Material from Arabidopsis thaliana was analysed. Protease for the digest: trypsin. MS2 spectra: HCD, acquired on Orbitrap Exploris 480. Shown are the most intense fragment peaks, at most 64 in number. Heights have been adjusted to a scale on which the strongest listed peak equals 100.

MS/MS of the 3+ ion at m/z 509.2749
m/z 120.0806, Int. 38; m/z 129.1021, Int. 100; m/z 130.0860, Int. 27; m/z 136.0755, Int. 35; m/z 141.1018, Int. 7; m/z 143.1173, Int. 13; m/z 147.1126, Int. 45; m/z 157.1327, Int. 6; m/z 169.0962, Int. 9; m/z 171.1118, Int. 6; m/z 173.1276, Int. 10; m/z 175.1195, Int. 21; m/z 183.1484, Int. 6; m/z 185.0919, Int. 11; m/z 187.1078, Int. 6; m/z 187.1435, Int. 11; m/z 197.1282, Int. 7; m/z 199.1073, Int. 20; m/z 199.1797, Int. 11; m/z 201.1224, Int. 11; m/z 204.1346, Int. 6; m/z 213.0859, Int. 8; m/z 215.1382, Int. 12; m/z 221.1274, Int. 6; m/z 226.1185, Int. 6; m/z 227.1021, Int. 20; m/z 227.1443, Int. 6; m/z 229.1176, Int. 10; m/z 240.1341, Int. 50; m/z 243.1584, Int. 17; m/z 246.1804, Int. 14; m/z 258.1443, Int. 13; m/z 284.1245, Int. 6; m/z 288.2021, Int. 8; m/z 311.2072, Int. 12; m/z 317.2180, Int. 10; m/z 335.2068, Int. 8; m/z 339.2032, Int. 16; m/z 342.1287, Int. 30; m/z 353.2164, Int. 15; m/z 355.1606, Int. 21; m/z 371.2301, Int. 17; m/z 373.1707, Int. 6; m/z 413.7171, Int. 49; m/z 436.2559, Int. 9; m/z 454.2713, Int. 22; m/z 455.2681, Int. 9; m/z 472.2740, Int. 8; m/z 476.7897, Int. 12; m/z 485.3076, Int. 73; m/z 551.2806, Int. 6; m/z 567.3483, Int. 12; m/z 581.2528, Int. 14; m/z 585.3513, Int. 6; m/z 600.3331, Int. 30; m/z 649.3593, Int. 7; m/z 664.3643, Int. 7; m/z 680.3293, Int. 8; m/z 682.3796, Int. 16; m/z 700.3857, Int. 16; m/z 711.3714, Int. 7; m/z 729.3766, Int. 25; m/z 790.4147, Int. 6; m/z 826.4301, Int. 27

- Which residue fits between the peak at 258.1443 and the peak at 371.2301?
  A residue mass of 113.0841, that of leucine or isoleucine (L/I), matches the observed gap of 113.0858.

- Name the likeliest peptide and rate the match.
  - EKITLDPEDPAAVK: 0.99

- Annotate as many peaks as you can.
  y1-H2O at 129.10, y1-NH3 at 130.09, PA-CO internal at 141.10, AV-CO internal at 143.12, y1 at 147.11, PA internal at 169.10, AV internal at 171.11, DP-CO internal at 185.09, IT-CO internal at 187.14, IT-H2O internal at 197.13, PE-CO internal at 199.11, LD-CO internal at 201.12, DP internal at 213.09, IT internal at 215.14, PE internal at 227.10, LD internal at 229.12, b2-H2O at 240.13, y5^2 at 243.16, y2 at 246.18, b2 at 258.14, DPA internal at 284.12, y3 at 317.22, PAAV internal at 339.20, DPE internal at 342.13, b3-H2O at 353.22, DPAA internal at 355.16, b3 at 371.23, y8^2 at 413.72, b4 at 472.27, y5 at 485.31, b5-H2O at 567.35, PEDPAA internal at 581.25, y6 at 600.33, b6-H2O at 682.38, b6 at 700.39, y7-H2O at 711.37, y7 at 729.38, y8 at 826.43

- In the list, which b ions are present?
  b2, b3, b4 and b6.